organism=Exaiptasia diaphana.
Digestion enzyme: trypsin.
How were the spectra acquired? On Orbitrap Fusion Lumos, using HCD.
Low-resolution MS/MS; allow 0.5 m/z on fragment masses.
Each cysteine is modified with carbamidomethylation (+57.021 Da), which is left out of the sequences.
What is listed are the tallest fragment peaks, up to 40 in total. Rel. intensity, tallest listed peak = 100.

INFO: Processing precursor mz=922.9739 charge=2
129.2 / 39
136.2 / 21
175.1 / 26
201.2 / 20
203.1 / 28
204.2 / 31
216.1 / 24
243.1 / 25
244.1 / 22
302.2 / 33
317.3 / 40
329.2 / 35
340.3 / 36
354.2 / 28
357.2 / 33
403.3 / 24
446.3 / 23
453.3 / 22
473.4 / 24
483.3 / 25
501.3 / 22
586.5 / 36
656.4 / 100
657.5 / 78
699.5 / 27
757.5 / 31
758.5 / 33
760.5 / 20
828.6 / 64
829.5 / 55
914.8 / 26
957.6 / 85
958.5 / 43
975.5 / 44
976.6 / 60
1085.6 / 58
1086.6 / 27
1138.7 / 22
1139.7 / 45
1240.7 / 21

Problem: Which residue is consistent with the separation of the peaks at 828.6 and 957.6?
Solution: The step is 129.0; glutamate (E) has residue mass 129.0 and matches it.

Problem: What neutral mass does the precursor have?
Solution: 1843.933 Da, calculated as (m/z − 1.00728) × 2.

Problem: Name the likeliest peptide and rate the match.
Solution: (-17.03)-QELENYKEEIIQAVR
P(correct): 0.99
Alternatives: none found

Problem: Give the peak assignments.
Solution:
136.2 immonium Y
175.1 y1
354.2 b3
473.4 y4
483.3 b4
586.5 y5
699.5 y6
760.5 b6
828.6 y7
914.8 parent-17(2+)
957.6 y8
958.5 y8 isotope
1085.6 y9
1086.6 y9 isotope

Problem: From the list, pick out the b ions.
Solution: b3, b4 and b6.

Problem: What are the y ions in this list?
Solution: y1, y4, y5, y6, y7, y8 and y9.

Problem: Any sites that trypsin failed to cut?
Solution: 1 in total, after K7.